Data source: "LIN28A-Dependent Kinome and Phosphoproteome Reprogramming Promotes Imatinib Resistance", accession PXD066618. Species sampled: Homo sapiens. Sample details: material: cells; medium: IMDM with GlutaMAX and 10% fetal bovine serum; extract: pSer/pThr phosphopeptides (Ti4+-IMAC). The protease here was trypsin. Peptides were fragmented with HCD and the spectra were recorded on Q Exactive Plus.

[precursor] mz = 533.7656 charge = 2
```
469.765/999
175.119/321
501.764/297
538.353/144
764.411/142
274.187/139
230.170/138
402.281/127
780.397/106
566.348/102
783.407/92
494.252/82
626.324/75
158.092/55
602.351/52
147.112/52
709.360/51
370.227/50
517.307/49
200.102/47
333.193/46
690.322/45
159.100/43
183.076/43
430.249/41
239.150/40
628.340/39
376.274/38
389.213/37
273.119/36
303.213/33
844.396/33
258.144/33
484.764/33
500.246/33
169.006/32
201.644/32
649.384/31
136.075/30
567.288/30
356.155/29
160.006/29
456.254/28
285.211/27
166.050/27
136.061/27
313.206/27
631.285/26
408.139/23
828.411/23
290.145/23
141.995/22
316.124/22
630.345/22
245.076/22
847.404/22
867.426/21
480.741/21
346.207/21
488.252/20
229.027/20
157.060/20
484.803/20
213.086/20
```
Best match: [+229.1629]-M[+15.9949]GPVM[+15.9949]DR - 90%
Modified residues: a TMT 6/10/11-plex tag on the N-terminus, oxidation on M1 and oxidation on M5 | Calculated mass: 1065.5150 Da | Intensity explained: 28%
Peak annotations:
```
469.765/999 <?>
175.119/321 <y1>
501.764/297 <precursor-64^2>
538.353/144 <?>
764.411/142 <?>
274.187/139 <?>
230.170/138 <cleaved tag>
402.281/127 <?>
780.397/106 <?>
566.348/102 <b4-64>
783.407/92 <?>
494.252/82 <?>
626.324/75 <y6-64>
158.092/55 <y1-17>
602.351/52 <a4>
147.112/52 <?>
709.360/51 <?>
370.227/50 <b2-64>
517.307/49 <?>
200.102/47 <?>
333.193/46 <?>
690.322/45 <y6>
159.100/43 <?>
183.076/43 <?>
430.249/41 <?>
239.150/40 <?>
628.340/39 <?>
376.274/38 <?>
389.213/37 <?>
273.119/36 <y2-17>
303.213/33 <?>
844.396/33 <?>
258.144/33 <?>
484.764/33 <?>
500.246/33 <?>
169.006/32 <?>
201.644/32 <?>
649.384/31 <?>
136.075/30 <?>
567.288/30 <?>
356.155/29 <?>
160.006/29 <?>
456.254/28 <?>
285.211/27 <?>
166.050/27 <?>
136.061/27 <?>
313.206/27 <?>
631.285/26 <?>
408.139/23 <?>
828.411/23 <b6-64>
290.145/23 <y2>
141.995/22 <?>
316.124/22 <?>
630.345/22 <b4>
245.076/22 <?>
847.404/22 <?>
867.426/21 <?>
480.741/21 <?>
346.207/21 <?>
488.252/20 <?>
229.027/20 <?>
157.060/20 <?>
484.803/20 <?>
213.086/20 <?>
```